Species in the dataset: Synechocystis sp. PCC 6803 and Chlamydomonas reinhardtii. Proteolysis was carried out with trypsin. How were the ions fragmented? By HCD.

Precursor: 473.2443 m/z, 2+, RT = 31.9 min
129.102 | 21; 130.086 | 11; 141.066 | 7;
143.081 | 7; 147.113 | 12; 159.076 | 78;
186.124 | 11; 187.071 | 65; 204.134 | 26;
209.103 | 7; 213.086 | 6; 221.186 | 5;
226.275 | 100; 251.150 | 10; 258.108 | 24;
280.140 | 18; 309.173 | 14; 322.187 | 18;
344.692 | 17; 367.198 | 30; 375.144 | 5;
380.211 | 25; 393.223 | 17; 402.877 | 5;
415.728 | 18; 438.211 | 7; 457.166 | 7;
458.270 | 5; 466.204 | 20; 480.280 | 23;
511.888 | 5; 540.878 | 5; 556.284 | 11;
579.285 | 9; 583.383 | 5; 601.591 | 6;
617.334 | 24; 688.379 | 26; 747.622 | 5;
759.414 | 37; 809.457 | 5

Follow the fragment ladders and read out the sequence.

The neutral mass of the precursor (m/z 473.2443, 2+) is 944.474 Da.

Reading the y ions from the C-terminus, with water plus a proton (19.018) as the start:
y1 147.113: +128.095 = K
y2 204.134: +57.021 = G
y3 367.198: +163.064 = Y
y4 480.280: +113.082 = L/I
y5 617.334: +137.054 = H
y6 688.379: +71.045 = A
y7 759.414: +71.035 = A
MH+ - last y ion: 186.07 = a mass that would fit W, or A + D, or E + G

Reading from the N-terminal end, the b series starts at a proton (1.007):
b? 187.071: +186.064 = a mass that would fit W, or A + D, or E + G
b? 258.108: +71.037 = A
b? 466.204: +208.096 = a mass that would fit A + H
b? 579.285: +113.081 = L/I
Gap from the last b ion to MH+ - H2O: 348.19 = a gap (residues unknown)

These steps get as far as <gap 186.064>AAHLYGK, leaving the gaps open. Any L could be I.

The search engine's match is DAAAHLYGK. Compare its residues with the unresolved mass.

The gap of 186.064 is DA, calculated 186.064.
Whole peptide: calculated 944.472 Da, measured 944.474.

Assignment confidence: 0.99
Ions assigned: 129.102 [y1-18] | 130.086 [y1-17] | 143.081 [internal-AA] | 147.113 [y1] | 159.076 [a2] | 186.124 [y2-18] | 187.071 [b2] | 204.134 [y2] | 209.103 [internal-AH] | 251.150 [internal-HL] | 258.108 [b3] | 280.140 [internal-AAH] | 309.173 [y5^2+] | 322.187 [internal-AHL] | 344.692 [y6^2+] | 367.198 [y3] | 380.211 [y7^2+] | 393.223 [internal-AAHL] | 415.728 [y8^2+] | 438.211 [a5] | 466.204 [b5] | 480.280 [y4] | 579.285 [b6] | 617.334 [y5] | 688.379 [y6] | 759.414 [y7]